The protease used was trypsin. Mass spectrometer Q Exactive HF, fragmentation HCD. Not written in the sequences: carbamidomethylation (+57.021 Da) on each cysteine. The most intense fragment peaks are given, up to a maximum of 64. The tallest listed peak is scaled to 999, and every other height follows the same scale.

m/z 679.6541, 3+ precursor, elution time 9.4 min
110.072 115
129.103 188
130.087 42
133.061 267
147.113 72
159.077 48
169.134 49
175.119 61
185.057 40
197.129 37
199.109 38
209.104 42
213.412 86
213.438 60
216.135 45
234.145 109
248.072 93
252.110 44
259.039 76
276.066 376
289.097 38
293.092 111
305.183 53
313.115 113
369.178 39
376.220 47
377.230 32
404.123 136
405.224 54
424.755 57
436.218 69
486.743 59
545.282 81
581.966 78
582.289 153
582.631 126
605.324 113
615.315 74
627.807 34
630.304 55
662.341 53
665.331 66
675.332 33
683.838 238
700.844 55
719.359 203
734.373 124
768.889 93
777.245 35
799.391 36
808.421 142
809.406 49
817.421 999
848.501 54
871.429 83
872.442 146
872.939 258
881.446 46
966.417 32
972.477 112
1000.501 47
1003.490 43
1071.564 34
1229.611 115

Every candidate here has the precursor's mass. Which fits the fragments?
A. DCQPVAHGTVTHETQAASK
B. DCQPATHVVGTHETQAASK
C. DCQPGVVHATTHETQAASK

A - DCQPVAHGTVTHETQAASK.

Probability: 99%
Ion assignments: 110.07 -> immonium H, 129.10 -> y1-H2O, 130.09 -> y1-NH3, 147.11 -> y1, 159.08 -> internal-GT, 169.13 -> internal-PV-CO, 197.13 -> internal-PV, 209.10 -> internal-AH, 216.14 -> y2-H2O, 234.15 -> y2, 248.07 -> a2, 276.07 -> b2, 289.10 -> internal-CQ, 305.18 -> y3, 376.22 -> y4, 404.12 -> b3, 405.22 -> internal-PVAH, 436.22 -> y8++, 486.74 -> y9++, 545.28 -> y16+++, 605.32 -> y6, 615.32 -> y12++, 675.33 -> y13-NH3++, 683.84 -> y13++, 719.36 -> y14++, 734.37 -> y7, 768.89 -> y15++, 808.42 -> y16-H2O++, 817.42 -> y16++, 871.43 -> y8, 872.44 -> y17-H2O++, 872.94 -> y17-NH3++, 881.45 -> y17++, 966.42 -> b9, 972.48 -> y9, 1229.61 -> y12